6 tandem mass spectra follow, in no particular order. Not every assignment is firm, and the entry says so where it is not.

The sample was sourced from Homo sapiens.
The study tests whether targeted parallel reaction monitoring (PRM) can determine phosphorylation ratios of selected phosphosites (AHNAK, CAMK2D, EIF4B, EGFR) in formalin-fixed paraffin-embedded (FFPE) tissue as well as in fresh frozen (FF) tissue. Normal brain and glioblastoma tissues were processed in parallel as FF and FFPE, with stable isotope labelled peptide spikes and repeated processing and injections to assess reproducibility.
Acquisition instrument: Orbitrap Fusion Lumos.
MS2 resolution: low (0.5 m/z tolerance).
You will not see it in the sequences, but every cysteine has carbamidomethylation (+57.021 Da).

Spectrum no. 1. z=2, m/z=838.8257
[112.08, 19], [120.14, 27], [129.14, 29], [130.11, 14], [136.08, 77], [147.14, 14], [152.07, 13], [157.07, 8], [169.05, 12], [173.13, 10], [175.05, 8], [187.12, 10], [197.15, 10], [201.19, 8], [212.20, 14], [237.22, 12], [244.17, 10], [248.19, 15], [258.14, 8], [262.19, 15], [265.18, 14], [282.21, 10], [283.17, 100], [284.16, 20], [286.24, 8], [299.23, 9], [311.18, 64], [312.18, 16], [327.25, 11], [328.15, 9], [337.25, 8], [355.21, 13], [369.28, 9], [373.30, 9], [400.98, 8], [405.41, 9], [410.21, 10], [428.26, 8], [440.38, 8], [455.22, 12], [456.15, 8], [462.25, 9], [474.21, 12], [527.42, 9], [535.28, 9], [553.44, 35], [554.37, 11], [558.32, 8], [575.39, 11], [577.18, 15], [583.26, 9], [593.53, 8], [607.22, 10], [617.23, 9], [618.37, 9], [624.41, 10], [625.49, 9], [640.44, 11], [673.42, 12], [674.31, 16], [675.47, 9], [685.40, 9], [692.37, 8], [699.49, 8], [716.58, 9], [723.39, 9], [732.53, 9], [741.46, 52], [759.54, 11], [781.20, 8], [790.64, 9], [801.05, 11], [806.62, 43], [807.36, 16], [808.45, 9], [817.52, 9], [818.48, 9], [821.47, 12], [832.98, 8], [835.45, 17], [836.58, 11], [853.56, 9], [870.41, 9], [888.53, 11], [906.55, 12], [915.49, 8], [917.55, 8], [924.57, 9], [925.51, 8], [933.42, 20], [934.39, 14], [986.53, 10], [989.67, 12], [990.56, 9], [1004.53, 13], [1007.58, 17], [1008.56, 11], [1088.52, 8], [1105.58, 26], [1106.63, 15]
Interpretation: FYYTAGS(ph)SS(ph)PTHAK (45%); alternatively FYYTAGS(ph)S(ph)SPTHAK (30%); alternatively FYYT(ph)AGSSS(ph)PTHAK (10%); alternatively FYYT(ph)AGSS(ph)SPTHAK (5%)
Annotated peaks under the best match:
283.17  a2
136.08  imm. Y
311.18  b2
553.44  y5
129.14  y1-H2O
1105.58  y11-H3PO4
933.42  y9-H3PO4
807.36  y7
1106.63  y11-H3PO4+i
147.14  y1
934.39  y9-H3PO4+i
1004.53  y10-H3PO4
355.21  y3
474.21  b3
554.37  y5+i
575.39  b4
870.41  b7
808.45  y7+i
685.40  b6-H2O
337.25  y3-H2O

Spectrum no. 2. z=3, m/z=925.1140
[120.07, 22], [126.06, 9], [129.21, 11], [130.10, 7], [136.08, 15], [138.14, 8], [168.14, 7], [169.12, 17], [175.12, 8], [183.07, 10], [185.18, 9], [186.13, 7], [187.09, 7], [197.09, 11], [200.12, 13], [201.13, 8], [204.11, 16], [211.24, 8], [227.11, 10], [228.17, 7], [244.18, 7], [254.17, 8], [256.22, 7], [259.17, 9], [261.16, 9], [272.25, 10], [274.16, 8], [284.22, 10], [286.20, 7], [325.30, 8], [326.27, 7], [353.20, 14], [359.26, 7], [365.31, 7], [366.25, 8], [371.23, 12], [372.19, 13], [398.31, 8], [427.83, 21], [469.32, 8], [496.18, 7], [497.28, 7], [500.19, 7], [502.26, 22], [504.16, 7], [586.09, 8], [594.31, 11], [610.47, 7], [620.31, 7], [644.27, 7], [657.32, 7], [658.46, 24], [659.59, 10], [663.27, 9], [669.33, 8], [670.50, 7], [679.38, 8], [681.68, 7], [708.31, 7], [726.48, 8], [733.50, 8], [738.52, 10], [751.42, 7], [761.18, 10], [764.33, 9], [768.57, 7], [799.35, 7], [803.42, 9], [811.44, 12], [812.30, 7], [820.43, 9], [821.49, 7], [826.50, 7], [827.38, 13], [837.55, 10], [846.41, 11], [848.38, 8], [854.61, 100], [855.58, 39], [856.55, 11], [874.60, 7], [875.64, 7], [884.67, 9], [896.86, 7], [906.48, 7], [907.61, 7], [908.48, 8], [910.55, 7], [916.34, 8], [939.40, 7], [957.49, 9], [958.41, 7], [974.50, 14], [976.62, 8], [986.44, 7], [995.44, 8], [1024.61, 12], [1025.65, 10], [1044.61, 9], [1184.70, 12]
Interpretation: not identified

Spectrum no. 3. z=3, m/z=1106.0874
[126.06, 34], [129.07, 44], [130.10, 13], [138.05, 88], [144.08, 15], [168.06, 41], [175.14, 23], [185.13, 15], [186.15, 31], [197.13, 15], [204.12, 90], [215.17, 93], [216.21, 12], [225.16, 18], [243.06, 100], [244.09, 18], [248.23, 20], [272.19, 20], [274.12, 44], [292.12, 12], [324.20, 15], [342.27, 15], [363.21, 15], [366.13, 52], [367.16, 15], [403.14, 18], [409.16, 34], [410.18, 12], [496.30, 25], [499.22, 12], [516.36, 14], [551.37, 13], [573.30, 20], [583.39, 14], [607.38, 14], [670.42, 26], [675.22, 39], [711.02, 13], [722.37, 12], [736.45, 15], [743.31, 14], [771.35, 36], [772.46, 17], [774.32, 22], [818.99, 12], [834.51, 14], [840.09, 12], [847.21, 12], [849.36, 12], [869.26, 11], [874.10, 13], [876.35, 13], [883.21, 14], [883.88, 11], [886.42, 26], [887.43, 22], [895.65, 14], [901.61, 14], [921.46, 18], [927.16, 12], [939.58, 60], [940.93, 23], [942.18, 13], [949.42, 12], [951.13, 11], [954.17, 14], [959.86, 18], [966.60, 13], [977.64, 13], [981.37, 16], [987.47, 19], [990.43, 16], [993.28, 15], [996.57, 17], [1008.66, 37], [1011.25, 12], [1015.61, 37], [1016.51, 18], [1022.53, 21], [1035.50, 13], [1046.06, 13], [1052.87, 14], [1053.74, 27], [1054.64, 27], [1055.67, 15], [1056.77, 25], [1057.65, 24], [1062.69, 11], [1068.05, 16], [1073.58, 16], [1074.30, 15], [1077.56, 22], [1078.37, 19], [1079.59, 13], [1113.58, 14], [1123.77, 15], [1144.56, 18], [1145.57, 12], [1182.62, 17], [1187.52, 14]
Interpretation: ELVGDTGSQEGDHEPS(ph)GS(ph)ETEEDTSSSPHR (35%); alternatively ELVGDTGSQEGDHEPSGS(ph)ET(ph)EEDTSSSPHR (20%); alternatively ELVGDTGSQEGDHEPS(ph)GSET(ph)EEDTSSSPHR (15%); alternatively ELVGDT(ph)GSQEGDHEPSGS(ph)ETEEDTSSSPHR (5%)
Annotated peaks under the best match:
243.06  b2
215.17  a2
1015.61  y9
771.35  y7
409.16  y3
886.42  y8
670.42  y6
496.30  y4
175.14  y1
987.47  b19-H3PO4(2+) or y17-H2O(2+)
1144.56  y10
225.16  b2-H2O
996.57  y17(2+)
772.46  y7+i
324.20  b3-H2O
342.27  b3
583.39  y5
410.18  y3+i
1145.57  y10+i

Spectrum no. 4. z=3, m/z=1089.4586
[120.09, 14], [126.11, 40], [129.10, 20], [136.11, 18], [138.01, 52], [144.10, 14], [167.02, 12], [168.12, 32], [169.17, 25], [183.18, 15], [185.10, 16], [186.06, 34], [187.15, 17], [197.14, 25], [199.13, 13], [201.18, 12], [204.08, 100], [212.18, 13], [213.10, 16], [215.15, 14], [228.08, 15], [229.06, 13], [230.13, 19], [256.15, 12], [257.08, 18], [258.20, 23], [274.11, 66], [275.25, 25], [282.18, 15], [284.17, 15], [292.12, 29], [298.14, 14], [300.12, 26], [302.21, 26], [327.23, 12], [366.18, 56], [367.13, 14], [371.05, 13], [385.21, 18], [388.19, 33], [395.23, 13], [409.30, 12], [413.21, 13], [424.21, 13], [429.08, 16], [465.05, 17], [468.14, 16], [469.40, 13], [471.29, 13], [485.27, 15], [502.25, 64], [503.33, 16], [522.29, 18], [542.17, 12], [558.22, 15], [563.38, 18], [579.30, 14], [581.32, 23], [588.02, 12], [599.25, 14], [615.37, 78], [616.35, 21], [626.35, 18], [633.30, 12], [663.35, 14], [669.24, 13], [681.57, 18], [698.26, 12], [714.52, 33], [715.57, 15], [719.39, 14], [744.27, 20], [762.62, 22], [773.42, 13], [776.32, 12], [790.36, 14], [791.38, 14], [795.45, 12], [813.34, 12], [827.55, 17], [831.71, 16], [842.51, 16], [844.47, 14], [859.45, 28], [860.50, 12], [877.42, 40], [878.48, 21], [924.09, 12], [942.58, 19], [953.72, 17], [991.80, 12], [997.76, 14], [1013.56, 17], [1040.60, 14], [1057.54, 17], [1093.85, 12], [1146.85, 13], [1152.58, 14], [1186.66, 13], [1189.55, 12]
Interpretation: SPDLGEYDPLT(ph)QADS(ph)DESEDDLVLNLQK (35%); alternatively SPDLGEYDPLTQADS(ph)DES(ph)EDDLVLNLQK (35%); alternatively SPDLGEYDPLT(ph)QADSDES(ph)EDDLVLNLQK (25%)
Annotated peaks under the best match:
615.37  y5
502.25  y4
877.42  b8
388.19  y3
714.52  y6
300.12  b3
275.25  y2
258.20  y2-NH3
581.32  b6-H2O
878.48  b8+i
616.35  y5+i
129.10  y1-H2O
942.58  y8
385.21  a4
136.11  imm. Y
827.55  y7
1057.54  y9
503.33  y4+i
185.10  b2
282.18  b3-H2O
485.27  y4-NH3
715.57  y6+i
1040.60  y9-NH3
599.25  b6
1186.66  y10
413.21  b4
395.23  b4-H2O

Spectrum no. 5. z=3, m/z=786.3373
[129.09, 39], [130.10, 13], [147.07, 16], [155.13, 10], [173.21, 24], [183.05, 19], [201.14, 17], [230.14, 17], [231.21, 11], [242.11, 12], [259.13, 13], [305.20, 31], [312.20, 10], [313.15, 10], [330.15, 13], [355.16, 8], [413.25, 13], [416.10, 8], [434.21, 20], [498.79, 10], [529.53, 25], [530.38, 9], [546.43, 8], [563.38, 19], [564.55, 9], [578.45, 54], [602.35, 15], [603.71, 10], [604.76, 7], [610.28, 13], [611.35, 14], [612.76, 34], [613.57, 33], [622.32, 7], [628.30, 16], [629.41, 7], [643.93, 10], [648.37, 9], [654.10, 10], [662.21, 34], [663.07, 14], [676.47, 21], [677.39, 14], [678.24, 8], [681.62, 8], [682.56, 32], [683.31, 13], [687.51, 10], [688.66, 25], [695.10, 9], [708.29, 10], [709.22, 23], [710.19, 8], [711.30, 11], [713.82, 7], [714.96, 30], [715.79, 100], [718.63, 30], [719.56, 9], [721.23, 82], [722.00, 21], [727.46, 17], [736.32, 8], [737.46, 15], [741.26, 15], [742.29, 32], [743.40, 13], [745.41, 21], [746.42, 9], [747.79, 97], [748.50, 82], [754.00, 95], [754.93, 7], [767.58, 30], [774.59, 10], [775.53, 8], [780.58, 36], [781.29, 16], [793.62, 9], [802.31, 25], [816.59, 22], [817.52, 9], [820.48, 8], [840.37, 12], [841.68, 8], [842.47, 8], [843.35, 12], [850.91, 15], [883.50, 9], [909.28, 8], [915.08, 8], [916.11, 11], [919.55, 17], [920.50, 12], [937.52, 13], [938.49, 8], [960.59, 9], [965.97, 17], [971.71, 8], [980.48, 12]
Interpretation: EAETKS(ph)PLVS(ph)PSKS(ph)LEEGTK (85%); alternatively EAETKS(ph)PLVS(ph)PS(ph)KSLEEGTK (10%)
Precursor mass error: +0.5 ppm; Explained intensity: 33%
Annotated peaks under the best match:
754.00  precursor-H3PO4(3+)
578.45  y10(2+)
129.09  y1-H2O
780.58  precursor-H2O(3+)
662.21  y11(2+)
612.76  y11-H3PO4(2+)
305.20  y3
709.22  b6-NH3 or b13-H3PO4(2+)
816.59  y14(2+)
745.41  y7-H3PO4
676.47  y6
434.21  y4
183.05  b2-H2O
563.38  y5
201.14  b2
147.07  y1
628.30  b6-H3PO4
330.15  b3
937.52  b9-H3PO4
843.35  y7
711.30  y12(2+)
708.29  b6-H2O
746.42  y7-H3PO4+i
960.59  y9-H3PO4
564.55  y5+i
938.49  b9-H3PO4+i
841.68  b14(2+)
629.41  b6-H3PO4+i

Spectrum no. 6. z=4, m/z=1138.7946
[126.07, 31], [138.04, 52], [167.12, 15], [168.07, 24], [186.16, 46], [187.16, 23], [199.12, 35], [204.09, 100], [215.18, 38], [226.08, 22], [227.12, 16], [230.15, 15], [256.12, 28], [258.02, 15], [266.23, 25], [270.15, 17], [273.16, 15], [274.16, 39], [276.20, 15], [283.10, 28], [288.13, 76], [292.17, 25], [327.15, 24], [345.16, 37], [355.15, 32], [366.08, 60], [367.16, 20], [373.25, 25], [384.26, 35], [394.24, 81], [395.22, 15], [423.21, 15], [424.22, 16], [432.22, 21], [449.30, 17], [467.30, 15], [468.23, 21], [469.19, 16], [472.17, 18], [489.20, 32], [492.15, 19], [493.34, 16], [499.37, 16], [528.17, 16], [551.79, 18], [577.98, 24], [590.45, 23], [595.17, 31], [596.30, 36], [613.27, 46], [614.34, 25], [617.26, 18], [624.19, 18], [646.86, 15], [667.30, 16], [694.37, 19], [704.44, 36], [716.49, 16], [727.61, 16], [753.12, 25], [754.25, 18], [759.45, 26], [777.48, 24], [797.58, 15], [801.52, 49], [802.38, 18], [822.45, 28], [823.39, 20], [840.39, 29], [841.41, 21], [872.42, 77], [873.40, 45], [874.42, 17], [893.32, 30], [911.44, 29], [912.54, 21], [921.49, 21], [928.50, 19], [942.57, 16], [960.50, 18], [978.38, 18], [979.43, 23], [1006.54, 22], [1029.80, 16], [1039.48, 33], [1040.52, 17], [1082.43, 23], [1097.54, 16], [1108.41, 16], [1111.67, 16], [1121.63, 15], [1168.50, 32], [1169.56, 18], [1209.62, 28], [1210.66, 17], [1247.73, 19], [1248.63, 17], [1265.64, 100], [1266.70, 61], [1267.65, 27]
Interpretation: unidentified